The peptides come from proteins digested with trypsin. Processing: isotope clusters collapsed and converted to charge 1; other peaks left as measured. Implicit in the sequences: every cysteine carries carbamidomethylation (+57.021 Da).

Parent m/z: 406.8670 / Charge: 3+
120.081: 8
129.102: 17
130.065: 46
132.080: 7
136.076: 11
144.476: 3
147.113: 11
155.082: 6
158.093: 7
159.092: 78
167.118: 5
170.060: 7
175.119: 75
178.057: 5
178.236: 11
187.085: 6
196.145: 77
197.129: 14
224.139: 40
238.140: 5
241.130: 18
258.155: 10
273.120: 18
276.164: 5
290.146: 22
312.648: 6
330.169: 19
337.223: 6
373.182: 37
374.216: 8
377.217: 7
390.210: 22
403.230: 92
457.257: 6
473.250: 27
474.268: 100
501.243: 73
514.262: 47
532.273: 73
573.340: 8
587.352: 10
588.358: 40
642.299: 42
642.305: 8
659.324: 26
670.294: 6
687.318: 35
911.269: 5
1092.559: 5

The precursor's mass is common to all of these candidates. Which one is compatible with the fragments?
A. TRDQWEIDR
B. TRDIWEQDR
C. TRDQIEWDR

Chosen: A (TRDQWEIDR). Looking at matched b and y ions, we get 8 for A, 4 for B and 5 for C.

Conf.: secure
Marked peaks: y(3) (403.230); imm. W (159.092); y(1) (175.119); b(4) (501.243); y(4) (532.273); y(4)-18 (514.262); b(3) (373.182); b(5) (687.318); a(4) (473.250); a(5) (659.324); y(2) (290.146); y(2)-17 (273.120); b(2)-17 (241.130); b(2) (258.155); y(1)-17 (158.093); b(5)-17 (670.294)